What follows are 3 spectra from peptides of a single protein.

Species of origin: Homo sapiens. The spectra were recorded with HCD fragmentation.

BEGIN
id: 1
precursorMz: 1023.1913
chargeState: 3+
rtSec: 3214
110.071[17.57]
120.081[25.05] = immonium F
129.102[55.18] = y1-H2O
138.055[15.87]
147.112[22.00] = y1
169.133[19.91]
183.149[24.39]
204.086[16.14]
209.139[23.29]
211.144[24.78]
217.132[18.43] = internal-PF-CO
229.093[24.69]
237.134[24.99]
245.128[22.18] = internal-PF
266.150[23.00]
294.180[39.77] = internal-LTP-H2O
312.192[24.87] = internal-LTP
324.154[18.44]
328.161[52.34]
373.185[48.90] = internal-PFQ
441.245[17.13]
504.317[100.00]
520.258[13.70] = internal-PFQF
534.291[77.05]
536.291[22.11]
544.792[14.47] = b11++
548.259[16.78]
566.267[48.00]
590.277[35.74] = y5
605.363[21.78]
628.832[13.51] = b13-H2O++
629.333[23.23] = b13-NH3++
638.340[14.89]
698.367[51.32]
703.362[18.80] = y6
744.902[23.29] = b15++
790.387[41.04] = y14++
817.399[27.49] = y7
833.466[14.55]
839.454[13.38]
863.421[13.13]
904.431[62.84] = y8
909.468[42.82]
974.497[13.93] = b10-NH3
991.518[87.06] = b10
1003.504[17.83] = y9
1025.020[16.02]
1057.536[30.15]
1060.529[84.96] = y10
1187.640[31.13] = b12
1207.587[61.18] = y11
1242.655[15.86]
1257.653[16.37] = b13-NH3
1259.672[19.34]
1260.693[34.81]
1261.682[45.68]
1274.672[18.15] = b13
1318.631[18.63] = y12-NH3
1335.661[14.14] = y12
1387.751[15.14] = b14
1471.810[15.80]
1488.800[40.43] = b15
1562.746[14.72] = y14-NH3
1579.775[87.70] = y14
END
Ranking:
#1 KFGLSSGLSNPVSLTPFQFGVSNLGQEEK	99%

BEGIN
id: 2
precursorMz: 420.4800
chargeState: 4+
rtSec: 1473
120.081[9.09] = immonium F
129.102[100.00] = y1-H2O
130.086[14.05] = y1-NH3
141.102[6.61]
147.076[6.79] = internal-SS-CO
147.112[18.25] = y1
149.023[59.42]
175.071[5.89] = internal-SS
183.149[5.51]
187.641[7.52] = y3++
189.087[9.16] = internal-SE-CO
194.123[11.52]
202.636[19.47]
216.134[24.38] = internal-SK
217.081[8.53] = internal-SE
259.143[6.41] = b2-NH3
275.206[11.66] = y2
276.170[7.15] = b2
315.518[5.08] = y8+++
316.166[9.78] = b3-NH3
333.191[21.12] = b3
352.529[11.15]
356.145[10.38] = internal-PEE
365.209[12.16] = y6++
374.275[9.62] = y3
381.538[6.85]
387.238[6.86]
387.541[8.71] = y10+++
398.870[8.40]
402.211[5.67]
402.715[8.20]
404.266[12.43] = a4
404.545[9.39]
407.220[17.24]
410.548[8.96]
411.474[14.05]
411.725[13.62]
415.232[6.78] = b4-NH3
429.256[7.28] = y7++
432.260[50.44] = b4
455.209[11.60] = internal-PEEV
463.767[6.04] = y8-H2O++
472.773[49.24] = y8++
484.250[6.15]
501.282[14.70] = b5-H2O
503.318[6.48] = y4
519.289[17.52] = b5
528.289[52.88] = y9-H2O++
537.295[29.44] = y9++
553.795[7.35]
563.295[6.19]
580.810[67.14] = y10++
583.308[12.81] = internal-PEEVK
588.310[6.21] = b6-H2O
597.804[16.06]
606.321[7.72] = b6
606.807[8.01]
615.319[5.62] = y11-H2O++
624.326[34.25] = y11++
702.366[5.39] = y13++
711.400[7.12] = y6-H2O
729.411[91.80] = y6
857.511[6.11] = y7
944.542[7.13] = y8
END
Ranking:
#1 KFGVSSESKPEEVKK	99%

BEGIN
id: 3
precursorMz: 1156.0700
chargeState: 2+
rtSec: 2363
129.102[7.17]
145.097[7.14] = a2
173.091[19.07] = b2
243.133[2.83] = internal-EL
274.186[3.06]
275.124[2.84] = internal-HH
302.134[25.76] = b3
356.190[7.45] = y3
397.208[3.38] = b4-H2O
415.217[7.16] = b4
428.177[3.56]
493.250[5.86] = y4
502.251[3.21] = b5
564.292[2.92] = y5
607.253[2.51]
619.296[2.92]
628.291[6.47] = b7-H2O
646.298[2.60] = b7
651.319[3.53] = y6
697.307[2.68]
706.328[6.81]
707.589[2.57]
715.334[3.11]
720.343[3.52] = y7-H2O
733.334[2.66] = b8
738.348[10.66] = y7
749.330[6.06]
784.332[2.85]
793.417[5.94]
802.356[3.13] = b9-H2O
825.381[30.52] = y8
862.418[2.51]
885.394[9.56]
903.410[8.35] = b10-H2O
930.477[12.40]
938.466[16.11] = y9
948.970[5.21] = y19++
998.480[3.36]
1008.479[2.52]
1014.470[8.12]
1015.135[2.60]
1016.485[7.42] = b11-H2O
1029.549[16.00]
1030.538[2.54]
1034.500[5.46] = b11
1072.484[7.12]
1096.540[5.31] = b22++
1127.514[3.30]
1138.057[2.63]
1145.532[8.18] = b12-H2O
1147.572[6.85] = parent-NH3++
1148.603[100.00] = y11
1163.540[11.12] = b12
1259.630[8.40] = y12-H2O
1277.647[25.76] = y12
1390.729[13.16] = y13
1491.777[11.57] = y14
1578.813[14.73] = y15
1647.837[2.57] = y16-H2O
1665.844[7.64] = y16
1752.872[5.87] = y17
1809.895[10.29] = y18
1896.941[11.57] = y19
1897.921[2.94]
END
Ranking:
#1 TAELSGSSSTLEPIISSSAHHVT	99%

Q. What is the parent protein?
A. Nuclear pore complex protein Nup153 (NUP153, P49790).

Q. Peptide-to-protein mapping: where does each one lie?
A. TAELSGSSSTLEPIISSSAHHVT (556-578), KFGVSSESKPEEVKK (960-974), KFGLSSGLSNPVSLTPFQFGVSNLGQEEK (982-1010).

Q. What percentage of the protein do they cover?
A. They account for 67 of the protein's 1475 residues (5%).